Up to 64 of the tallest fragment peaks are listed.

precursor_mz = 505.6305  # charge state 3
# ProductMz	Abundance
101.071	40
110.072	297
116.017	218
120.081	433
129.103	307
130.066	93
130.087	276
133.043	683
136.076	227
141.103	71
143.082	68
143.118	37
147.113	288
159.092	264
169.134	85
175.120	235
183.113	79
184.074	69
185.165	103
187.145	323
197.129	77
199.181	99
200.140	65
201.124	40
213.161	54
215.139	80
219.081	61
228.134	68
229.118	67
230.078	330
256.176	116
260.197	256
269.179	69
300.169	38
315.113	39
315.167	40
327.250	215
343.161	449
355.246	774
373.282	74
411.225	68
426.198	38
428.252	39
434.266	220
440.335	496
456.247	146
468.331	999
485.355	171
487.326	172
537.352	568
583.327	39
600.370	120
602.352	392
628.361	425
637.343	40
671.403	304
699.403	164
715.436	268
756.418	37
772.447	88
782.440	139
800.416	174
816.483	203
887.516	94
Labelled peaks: {"b2-NH3++": 120.081, "y1-H2O": 129.103, "y1-NH3": 130.087, "immonium C(cam)": 133.043, "y1": 147.113, "internal VI-CO": 185.165, "y3++": 187.145, "internal TI-H2O": 197.129, "internal NL-CO": 200.140, "internal ID-CO": 201.124, "internal VI": 213.161, "internal TI": 215.139, "internal NL": 228.134, "internal ID": 229.118, "internal DN": 230.078, "b2": 256.176, "y2": 260.197, "a3": 327.250, "internal IDN": 343.161, "b3": 355.246, "y3": 373.282, "a4": 440.335, "internal IDNL": 456.247, "b4": 468.331, "y4": 487.326, "a5": 600.370, "y5": 602.352, "b5": 628.361, "a6": 671.403, "b6": 699.403, "y6": 715.436, "b7-H2O": 782.440, "y7": 816.483, "y8": 887.516}
Peptide matches: {"RVVIC[+57.0215]ATIDNLLK": 0.99}
Modified residues: carbamidomethylation on C5
Elemental formula: C66H119N19O19S
Calculated monoisotopic mass: 1513.8650 Da
Precursor mass error: +3.1 ppm
Matched intensity: 71%
Bonds covered: 11 of 12
Protein match: Protein arg-6, mitochondrial (arg-6, P54898)
Position in protein: 834-846
Taxon: Neurospora crassa
Precursor neutral mass: 1513.870 Da

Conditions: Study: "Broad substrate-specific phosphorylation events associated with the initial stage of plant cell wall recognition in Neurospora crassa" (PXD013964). Organism of origin: Neurospora crassa. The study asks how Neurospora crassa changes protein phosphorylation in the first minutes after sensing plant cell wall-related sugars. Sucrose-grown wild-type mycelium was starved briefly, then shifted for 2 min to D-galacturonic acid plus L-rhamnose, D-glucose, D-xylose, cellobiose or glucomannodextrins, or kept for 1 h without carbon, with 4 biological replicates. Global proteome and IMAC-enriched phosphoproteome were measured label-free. Sample conditions: strain: FGSC 2489; genotype: wild type; medium: Vogel's salts, pre-grown on 2% sucrose; treatment: cellobiose; dose: 0.5%; time: 2 minute. Proteolytic enzyme: trypsin. Spectra were acquired on Q Exactive.